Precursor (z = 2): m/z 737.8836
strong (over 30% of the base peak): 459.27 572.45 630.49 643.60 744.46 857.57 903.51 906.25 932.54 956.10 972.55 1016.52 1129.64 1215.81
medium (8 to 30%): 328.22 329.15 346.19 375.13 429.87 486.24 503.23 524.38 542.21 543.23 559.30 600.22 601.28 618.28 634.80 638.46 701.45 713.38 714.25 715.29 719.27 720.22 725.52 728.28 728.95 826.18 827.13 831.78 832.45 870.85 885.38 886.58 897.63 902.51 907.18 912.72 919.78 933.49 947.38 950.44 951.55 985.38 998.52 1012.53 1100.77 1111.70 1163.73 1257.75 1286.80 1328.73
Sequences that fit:
#1 GMADQDITAILQAK, probability 99%
Modifications: none | Matched intensity: 61% | Backbone bonds with an ion: 12 of 13 | Organism: Bacillus subtilis | Neutral mass: 1473.753 Da
Explained peaks:
- 328.22: y3-H2O
- 346.19: y3
- 375.13: b4
- 459.27: y4
- 486.24: b5-NH3
- 503.23: b5
- 572.45: y5
- 600.22: b6-H2O
- 618.28: b6
- 643.60: y6
- 713.38: b7-H2O
- 714.25: b7-H2O+i
- 728.95: precursor-H2O²⁺
- 744.46: y7
- 832.45: b8
- 857.57: y8
- 885.38: b9-H2O
- 886.58: b9-H2O+i
- 903.51: b9
- 972.55: y9
- 998.52: b10-H2O
- 1016.52: b10
- 1100.77: y10
- 1111.70: b11-H2O
- 1129.64: b11
- 1215.81: y11
- 1257.75: b12
- 1286.80: y12
- 1328.73: b13

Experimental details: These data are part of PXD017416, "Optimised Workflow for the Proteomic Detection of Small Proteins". The sample was obtained from Bacillus subtilis subsp. subtilis str. 168. Enzyme: trypsin. Dissociation method: CID. Fragment masses are of low resolution, good to about 0.5 m/z.